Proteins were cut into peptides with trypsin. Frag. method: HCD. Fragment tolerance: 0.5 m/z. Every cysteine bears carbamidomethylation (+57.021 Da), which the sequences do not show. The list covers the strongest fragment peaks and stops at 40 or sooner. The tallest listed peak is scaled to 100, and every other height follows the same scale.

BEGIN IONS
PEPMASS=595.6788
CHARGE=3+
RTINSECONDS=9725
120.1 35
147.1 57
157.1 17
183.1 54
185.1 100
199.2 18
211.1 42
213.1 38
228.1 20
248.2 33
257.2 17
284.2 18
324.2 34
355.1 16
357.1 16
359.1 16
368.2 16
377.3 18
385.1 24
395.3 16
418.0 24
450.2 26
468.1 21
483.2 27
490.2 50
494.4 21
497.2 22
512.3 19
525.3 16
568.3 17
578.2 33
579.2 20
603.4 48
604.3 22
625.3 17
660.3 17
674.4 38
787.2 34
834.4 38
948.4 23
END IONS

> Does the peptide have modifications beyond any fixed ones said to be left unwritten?
No.

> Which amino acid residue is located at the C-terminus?
K, that is, lysine.

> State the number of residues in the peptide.
It has 16 residues.

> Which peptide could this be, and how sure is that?
VIPILSTLNCALLETK
Reliability: 99%
Could also be: none in contention

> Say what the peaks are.
a2 at 185.1, y1 at 147.1, y4 at 490.2, y5 at 603.4, b2 at 213.1, y7 at 834.4, y6 at 674.4, y14²⁺ at 787.2, y2 at 248.2, y8 at 948.4, y5 iso1 at 604.3, y3 at 377.3, y11²⁺ at 625.3, y3-H2O at 359.1

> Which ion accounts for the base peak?
The peak at m/z 185.1 comes from a2, that is, the first 2 residues (VI), charge 1+, minus CO.